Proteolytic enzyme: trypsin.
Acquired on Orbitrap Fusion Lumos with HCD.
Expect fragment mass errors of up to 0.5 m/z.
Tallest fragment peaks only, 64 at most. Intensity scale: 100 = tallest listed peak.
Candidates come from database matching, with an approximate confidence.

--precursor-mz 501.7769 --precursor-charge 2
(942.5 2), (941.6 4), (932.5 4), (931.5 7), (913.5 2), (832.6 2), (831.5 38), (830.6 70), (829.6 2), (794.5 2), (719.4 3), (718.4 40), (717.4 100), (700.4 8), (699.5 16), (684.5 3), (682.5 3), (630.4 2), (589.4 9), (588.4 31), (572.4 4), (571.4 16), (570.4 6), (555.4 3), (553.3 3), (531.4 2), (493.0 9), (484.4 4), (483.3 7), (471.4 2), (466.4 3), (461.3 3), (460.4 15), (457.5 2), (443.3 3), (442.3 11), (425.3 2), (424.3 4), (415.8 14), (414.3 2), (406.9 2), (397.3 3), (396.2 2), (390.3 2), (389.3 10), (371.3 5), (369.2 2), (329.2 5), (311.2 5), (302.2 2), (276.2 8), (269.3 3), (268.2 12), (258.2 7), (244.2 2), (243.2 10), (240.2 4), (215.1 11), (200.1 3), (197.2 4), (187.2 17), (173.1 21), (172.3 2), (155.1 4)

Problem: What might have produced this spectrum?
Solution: ATIEQALEK
Posterior probability: 99%
Other candidates: none found

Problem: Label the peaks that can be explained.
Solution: {"276.2": "y2", "389.3": "y3", "460.4": "y4", "588.4": "y5", "717.4": "y6", "830.6": "y7", "415.8": "y7++", "931.5": "y8", "466.4": "y8++", "173.1": "b2", "371.3": "y3-H2O", "442.3": "y4-H2O", "570.4": "y5-H2O", "571.4": "y5-NH3", "913.5": "y8-H2O", "155.1": "b2-H2O", "268.2": "b3-H2O", "397.3": "b4-H2O", "699.5": "y6-H2O or a7", "493.0": "parent-H2O++", "390.3": "y3 13C", "461.3": "y4 13C", "572.4": "y5-NH3 13C", "589.4": "y5 13C", "718.4": "y6 13C", "831.5": "y7 13C", "932.5": "y8 13C"}

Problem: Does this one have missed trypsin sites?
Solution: No missed cleavages.